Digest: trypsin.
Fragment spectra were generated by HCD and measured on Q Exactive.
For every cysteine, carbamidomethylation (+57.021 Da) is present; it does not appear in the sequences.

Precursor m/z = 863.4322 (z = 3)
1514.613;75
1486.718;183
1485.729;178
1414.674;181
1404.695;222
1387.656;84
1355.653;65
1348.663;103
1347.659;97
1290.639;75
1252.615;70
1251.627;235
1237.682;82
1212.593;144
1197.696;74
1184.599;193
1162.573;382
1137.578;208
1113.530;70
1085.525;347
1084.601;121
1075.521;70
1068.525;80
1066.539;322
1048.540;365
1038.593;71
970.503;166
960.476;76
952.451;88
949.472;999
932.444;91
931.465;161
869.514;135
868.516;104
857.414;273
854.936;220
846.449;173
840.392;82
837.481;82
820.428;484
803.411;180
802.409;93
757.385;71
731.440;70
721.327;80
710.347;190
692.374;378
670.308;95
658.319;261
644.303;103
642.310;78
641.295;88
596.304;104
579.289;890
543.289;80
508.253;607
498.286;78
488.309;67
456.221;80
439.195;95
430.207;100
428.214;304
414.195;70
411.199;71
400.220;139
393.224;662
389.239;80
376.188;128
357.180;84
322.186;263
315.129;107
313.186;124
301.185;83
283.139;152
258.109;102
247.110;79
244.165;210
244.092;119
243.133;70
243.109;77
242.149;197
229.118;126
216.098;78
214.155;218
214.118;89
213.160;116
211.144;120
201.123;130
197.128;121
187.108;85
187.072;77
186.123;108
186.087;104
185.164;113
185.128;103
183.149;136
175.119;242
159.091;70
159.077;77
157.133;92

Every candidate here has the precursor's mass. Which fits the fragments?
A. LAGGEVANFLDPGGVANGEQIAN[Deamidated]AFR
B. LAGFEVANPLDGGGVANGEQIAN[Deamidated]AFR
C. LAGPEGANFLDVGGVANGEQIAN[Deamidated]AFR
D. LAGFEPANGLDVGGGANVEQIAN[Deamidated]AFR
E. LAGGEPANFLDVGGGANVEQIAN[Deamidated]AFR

E fits best.

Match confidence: firm
Identified fragments: 949.472 y8, 579.289 y5, 393.224 y3, 508.253 y4, 820.428 y7, 1162.573 y10, 692.374 y6, 1048.540 y9, 1085.525 b11, 428.214 b5, 857.414 b9, 322.186 y2, 658.319 PANFLD internal, 175.119 y1, 1404.695 y14, 214.155 a3, 242.149 b3, 1184.599 b12, 710.347 b8, 1486.718 y15-NH3, 803.411 y7-NH3, 1485.729 y15-H2O, 970.503 b10, 931.465 y8-H2O, 283.139 PAN internal, 400.220 a5, 201.123 LD-CO internal, 376.188 FLD internal, 229.118 LD internal, 313.186 QIA internal, 244.092 GGE internal, 186.123 NV-CO internal, 315.129 AGGE internal, 186.087 AN internal, 596.304 b7, 1348.663 y13 M+1, 185.128 b2, 258.109 EQ internal, 430.207 PANF internal, 1347.659 y13, 157.133 a2, 932.444 y8-NH3, 214.118 NV internal, 1387.656 y14-NH3, 840.392 b9-NH3, 543.289 PANFL internal, 187.072 GE internal, 243.109 GAN internal, 159.077 GE-CO internal, 1290.639 y12, 414.195 ANVE internal, 1355.653 b15